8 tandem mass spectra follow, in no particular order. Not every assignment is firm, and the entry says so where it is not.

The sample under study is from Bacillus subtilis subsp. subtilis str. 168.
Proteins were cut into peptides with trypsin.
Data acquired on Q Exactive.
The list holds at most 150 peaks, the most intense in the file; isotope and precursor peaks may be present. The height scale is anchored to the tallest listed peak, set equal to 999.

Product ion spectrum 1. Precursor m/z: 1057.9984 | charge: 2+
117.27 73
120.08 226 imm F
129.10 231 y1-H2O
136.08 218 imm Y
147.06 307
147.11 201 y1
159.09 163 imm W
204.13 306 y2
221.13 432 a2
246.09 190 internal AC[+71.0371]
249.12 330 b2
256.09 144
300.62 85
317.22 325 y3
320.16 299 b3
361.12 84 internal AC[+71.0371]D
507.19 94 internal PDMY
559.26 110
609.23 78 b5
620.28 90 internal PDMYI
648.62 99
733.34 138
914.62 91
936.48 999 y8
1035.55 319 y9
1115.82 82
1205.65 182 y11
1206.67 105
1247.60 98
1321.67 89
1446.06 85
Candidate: TFAC[+71.0371]DWDGIVPDMYILGK
Chance of being right: 0.90
Runners-up: none

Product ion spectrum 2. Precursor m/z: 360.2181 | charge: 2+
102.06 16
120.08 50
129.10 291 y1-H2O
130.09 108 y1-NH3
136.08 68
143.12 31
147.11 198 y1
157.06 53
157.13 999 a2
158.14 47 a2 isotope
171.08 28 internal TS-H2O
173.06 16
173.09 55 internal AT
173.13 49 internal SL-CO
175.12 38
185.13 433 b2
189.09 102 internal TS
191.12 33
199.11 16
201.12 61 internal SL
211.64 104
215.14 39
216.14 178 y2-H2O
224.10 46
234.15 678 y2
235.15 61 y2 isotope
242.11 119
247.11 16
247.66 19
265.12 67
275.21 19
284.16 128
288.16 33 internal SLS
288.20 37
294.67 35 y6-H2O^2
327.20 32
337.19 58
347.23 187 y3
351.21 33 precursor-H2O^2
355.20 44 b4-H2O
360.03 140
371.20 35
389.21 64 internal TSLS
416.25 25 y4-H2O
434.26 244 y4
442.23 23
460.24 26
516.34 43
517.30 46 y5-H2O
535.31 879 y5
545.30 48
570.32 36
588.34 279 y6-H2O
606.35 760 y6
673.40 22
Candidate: LATSLSK
Chance of being right: 0.98
Runners-up: none

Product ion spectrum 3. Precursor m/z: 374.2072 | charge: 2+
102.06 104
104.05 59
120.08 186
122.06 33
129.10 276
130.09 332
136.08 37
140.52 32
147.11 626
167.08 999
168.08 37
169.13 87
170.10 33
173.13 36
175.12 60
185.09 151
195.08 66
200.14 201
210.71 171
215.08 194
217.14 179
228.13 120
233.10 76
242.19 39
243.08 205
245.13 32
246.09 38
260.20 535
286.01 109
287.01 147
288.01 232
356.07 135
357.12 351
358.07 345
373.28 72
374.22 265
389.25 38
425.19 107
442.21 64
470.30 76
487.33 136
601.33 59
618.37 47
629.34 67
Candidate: not identified

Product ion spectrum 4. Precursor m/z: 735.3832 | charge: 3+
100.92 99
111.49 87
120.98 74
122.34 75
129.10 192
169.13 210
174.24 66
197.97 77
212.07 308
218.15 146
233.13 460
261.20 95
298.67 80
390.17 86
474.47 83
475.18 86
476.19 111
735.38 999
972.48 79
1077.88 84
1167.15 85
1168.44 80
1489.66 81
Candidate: none found

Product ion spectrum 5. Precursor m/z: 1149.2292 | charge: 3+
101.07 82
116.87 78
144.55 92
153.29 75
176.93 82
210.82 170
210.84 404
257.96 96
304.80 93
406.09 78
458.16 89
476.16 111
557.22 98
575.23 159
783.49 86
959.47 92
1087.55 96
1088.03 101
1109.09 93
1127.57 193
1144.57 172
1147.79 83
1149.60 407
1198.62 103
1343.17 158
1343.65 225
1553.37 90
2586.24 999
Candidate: unassigned

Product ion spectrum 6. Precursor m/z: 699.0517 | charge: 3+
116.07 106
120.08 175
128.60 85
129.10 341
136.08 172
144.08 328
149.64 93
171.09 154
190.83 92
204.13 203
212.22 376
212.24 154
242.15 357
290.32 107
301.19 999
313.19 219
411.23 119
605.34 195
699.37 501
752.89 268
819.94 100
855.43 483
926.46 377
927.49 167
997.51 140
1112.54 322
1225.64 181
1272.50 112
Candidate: not identified

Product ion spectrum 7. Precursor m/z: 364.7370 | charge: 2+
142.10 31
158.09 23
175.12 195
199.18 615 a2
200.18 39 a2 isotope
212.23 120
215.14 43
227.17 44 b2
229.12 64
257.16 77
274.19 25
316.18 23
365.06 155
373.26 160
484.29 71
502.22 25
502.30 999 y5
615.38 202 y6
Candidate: IILGQGK
Chance of being right: 0.35
Runners-up: none

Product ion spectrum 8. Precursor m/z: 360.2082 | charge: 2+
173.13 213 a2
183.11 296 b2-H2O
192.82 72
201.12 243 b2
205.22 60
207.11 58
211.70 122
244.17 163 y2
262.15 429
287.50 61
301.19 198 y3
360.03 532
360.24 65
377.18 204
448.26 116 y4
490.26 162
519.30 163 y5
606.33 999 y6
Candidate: ISAFGPK
Chance of being right: 0.98
Runners-up: none